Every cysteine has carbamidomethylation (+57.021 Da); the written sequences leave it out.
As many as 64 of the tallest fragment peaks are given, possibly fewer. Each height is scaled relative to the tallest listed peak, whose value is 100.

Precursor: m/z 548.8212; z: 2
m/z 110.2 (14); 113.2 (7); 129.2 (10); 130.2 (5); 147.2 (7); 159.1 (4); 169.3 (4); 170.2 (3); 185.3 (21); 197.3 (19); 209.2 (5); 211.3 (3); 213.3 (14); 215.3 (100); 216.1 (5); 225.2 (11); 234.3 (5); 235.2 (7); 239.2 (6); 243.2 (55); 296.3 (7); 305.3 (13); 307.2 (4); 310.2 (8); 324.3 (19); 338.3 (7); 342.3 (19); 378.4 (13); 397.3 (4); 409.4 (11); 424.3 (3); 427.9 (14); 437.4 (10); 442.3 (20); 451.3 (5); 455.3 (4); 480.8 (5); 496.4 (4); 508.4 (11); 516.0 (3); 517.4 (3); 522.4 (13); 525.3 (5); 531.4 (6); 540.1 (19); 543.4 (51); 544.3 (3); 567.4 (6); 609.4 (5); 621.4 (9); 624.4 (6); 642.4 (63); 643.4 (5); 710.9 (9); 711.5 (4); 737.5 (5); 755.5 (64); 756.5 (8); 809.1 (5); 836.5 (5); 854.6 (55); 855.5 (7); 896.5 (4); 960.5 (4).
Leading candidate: EIVLVTHASK
Probability: 99%
PTMs: none; Precursor mass error: -0.9 ppm; Share of listed intensity explained: 72%; Cleavages seen: 8 of 9; Precursor neutral mass: 1095.628 Da; Order taken from the database: E1-I2
Fragment ions: 110.2: Imm-H, 129.2: y1-H2O+, 147.2: y1+, 215.3: a2+, 225.2: b2-H2O+, 234.3: y2+, 243.2: b2+, 305.3: y3+, 324.3: b3-H2O+, 342.3: b3+, 378.4: y7++, 424.3: y4-H2O+, 427.9: y8++, 437.4: b4-H2O+, 442.3: y4+, 455.3: b4+, 525.3: y5-H2O+, 540.1: precursor-H2O++, 543.4: y5+, 544.3: y5+ isotope, 624.4: y6-H2O+, 642.4: y6+, 643.4: y6+ isotope, 737.5: y7-H2O+, 755.5: y7+, 756.5: y7+ isotope, 836.5: y8-H2O+, 854.6: y8+, 855.5: y8+ isotope

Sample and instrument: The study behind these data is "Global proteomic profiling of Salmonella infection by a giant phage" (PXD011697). In terms of species, the sample is from Salmonella phage SPN3US. Experimental condition: material: cells; medium: M9CA medium with glucose. Peptides were generated by digestion with trypsin. Mass spectrometer: Orbitrap Fusion Lumos. Fragment m/z values are accurate only to about 0.5.